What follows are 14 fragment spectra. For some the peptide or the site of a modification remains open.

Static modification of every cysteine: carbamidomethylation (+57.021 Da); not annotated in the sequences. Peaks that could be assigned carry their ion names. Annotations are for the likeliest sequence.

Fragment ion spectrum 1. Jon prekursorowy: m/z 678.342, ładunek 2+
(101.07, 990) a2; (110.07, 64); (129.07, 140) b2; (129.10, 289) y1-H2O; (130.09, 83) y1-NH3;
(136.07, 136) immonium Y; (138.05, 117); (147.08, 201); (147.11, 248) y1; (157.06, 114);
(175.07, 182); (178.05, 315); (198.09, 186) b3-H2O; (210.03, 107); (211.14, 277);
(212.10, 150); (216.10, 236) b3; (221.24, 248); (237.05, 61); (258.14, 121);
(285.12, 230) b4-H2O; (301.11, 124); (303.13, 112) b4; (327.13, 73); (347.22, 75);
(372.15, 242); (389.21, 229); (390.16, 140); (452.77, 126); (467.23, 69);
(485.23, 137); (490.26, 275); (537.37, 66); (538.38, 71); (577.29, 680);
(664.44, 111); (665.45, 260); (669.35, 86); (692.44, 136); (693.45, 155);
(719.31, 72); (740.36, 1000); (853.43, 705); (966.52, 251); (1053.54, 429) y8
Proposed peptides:
1. AGSSKYQWGIMK | 50%

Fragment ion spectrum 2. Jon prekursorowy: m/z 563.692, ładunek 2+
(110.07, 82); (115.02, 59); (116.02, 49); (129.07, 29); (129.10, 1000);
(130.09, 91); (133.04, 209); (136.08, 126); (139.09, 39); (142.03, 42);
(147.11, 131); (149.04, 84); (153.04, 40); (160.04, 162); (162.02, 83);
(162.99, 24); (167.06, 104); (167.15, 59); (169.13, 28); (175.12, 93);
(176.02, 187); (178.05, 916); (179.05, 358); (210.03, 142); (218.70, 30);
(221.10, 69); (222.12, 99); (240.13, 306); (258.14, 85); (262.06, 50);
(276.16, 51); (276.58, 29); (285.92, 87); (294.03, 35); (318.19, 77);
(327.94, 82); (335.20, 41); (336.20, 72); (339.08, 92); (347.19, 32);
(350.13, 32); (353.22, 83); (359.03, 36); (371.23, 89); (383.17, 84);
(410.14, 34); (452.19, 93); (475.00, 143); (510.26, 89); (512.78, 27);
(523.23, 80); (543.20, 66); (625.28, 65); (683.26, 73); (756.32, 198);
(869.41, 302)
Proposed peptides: not identified

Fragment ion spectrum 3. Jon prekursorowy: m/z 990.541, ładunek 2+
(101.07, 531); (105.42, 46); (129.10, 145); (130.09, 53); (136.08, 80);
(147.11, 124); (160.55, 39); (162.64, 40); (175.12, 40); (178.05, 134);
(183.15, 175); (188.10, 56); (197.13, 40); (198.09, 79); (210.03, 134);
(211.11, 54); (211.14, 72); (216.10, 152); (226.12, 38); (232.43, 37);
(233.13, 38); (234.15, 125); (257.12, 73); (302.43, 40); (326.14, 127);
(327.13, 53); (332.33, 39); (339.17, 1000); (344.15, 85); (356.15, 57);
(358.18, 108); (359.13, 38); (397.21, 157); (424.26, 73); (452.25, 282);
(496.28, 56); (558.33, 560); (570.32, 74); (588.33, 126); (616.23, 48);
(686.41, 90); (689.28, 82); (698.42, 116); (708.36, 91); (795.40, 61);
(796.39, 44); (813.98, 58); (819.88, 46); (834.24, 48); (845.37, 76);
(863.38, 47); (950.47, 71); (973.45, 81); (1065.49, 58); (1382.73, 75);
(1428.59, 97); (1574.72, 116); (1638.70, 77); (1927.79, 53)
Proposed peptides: not identified

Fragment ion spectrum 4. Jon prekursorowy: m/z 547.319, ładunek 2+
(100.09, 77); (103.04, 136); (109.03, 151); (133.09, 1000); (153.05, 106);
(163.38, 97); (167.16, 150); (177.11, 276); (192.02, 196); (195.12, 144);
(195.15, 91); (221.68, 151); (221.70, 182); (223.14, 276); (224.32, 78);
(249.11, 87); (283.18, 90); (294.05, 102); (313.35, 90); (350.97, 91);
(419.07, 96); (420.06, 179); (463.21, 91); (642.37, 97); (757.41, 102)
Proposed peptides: unknown

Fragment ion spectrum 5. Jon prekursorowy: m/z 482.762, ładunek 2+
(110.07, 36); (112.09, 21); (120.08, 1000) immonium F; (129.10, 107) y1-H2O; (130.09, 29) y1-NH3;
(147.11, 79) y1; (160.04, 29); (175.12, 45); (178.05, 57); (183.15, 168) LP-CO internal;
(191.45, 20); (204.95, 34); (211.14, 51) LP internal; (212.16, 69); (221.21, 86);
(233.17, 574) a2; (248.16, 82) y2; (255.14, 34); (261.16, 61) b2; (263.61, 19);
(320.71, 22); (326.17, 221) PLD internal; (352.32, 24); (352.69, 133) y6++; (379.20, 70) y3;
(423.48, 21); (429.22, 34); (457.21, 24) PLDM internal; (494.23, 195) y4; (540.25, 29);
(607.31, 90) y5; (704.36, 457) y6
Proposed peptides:
1. FLPLDMTK | 95%

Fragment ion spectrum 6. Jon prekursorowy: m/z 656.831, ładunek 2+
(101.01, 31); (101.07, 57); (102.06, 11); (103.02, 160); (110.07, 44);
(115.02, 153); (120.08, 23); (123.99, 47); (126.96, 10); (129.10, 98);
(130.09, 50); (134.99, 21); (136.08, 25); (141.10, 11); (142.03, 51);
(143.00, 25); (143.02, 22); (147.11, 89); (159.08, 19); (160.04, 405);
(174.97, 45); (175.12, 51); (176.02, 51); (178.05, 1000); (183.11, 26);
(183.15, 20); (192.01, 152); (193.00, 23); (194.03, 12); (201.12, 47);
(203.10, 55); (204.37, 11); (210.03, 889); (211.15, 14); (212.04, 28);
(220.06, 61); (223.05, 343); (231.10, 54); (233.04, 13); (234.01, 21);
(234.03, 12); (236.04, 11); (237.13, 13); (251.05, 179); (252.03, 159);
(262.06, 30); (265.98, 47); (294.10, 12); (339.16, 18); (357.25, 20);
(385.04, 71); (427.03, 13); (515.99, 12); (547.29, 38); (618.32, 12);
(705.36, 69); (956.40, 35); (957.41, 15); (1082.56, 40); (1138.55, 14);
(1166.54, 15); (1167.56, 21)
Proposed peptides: no peptide assigned

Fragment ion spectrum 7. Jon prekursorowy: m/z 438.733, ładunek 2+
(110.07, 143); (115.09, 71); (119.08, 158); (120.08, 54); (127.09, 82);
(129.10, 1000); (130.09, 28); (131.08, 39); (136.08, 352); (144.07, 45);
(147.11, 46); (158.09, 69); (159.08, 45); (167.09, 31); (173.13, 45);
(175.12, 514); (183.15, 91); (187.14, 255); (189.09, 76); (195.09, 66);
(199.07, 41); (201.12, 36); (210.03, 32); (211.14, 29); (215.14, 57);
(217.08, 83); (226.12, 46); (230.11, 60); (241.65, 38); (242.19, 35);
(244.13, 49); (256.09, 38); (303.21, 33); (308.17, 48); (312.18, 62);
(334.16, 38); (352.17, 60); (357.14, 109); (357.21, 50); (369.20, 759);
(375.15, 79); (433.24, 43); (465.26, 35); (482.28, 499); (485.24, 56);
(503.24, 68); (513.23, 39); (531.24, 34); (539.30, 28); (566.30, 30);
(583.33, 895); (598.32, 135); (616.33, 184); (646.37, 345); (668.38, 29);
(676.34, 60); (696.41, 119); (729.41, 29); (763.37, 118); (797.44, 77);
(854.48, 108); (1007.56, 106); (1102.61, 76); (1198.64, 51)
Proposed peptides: unknown

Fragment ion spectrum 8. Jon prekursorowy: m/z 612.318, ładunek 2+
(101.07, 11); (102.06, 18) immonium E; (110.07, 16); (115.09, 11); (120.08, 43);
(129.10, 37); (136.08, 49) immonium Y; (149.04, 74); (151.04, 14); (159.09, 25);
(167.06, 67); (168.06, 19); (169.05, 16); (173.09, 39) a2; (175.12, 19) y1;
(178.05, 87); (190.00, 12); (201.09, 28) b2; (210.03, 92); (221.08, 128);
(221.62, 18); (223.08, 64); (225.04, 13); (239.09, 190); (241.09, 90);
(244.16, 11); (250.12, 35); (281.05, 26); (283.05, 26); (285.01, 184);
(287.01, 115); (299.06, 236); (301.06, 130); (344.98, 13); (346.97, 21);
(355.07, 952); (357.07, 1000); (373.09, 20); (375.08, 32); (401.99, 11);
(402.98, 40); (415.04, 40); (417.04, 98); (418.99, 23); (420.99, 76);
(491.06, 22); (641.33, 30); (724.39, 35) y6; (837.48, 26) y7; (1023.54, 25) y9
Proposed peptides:
1. AEGELTALTYR | 40%

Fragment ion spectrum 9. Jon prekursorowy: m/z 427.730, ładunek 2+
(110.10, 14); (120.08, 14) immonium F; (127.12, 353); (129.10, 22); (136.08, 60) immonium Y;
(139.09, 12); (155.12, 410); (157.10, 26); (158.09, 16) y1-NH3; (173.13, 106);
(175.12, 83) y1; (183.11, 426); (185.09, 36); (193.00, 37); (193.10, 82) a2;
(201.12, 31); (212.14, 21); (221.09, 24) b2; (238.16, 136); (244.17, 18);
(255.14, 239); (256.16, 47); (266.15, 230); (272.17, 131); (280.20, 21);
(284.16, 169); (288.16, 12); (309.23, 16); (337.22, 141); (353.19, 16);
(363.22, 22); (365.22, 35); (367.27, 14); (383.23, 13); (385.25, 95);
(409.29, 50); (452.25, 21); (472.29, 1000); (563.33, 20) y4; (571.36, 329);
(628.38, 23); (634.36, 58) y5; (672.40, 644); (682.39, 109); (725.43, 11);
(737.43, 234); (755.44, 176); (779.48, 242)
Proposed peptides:
1. GYALQFR | 30%

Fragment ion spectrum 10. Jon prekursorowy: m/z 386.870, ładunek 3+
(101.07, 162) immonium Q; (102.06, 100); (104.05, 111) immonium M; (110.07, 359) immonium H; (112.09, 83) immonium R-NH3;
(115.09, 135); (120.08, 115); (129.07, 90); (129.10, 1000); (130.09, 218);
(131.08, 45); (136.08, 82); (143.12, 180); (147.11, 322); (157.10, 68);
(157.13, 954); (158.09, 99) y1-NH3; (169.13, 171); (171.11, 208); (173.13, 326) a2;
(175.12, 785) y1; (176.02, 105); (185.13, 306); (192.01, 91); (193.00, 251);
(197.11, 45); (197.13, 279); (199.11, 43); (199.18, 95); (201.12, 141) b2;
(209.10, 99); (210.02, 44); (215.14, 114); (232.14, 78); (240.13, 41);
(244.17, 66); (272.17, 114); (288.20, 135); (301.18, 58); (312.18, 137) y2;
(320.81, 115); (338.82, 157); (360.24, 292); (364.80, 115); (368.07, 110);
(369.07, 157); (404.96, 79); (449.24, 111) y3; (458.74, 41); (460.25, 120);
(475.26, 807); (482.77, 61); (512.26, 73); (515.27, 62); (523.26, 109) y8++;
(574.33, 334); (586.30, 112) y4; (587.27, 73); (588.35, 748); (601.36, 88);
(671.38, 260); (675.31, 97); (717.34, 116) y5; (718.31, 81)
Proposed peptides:
1. LSLQMHHHR | 95%

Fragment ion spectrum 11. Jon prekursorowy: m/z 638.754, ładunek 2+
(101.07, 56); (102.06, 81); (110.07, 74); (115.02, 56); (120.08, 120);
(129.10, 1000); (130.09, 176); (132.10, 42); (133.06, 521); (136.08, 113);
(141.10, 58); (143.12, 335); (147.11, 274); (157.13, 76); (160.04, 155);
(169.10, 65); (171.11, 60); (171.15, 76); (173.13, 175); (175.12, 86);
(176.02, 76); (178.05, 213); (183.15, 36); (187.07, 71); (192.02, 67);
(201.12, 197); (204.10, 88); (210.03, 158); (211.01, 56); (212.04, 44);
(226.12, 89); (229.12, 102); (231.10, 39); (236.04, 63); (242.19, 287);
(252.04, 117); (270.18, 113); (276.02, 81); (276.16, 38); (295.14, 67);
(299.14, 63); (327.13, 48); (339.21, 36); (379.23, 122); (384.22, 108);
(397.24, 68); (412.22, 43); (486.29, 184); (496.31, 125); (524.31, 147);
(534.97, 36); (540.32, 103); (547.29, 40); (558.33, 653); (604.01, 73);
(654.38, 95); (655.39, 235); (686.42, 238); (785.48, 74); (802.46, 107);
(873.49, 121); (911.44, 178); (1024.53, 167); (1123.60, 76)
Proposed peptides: not identified

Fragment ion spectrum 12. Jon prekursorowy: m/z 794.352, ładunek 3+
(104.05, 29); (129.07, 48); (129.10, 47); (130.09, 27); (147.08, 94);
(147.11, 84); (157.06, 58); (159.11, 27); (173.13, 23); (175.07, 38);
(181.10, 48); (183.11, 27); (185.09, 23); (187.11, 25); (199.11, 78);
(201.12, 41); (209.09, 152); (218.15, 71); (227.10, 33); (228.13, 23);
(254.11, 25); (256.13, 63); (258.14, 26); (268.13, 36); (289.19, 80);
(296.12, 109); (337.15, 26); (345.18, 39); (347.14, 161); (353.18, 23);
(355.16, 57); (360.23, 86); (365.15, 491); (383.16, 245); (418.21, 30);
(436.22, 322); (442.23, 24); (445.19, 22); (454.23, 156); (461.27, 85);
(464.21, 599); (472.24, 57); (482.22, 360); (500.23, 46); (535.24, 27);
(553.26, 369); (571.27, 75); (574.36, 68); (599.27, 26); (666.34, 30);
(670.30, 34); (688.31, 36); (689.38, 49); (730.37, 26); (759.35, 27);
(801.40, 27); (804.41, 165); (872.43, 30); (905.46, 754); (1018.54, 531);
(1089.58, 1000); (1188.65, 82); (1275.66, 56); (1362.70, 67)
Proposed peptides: no confident match

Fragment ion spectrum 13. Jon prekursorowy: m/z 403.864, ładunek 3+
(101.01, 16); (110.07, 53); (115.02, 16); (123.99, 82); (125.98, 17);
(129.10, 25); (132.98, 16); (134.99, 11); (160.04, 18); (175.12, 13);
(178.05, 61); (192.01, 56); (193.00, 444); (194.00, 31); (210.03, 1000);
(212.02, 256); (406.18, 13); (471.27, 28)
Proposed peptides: no peptide assigned

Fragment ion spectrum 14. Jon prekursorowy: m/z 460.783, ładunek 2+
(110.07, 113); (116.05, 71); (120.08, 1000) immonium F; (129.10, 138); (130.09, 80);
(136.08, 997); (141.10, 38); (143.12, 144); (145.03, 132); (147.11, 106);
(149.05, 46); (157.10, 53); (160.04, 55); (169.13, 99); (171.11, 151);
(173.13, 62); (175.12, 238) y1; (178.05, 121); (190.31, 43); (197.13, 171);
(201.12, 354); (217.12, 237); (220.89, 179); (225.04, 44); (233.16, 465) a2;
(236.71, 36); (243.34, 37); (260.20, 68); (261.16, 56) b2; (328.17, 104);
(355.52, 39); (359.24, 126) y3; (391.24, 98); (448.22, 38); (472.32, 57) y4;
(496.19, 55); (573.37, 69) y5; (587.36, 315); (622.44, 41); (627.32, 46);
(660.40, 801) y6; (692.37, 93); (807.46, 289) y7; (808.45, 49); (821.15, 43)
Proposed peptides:
1. LFSTIIAR | 95%

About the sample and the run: Protease: trypsin. The experiment used Orbitrap Fusion as its mass spectrometer. Processing: isotope clusters collapsed and converted to charge 1; other peaks left as measured.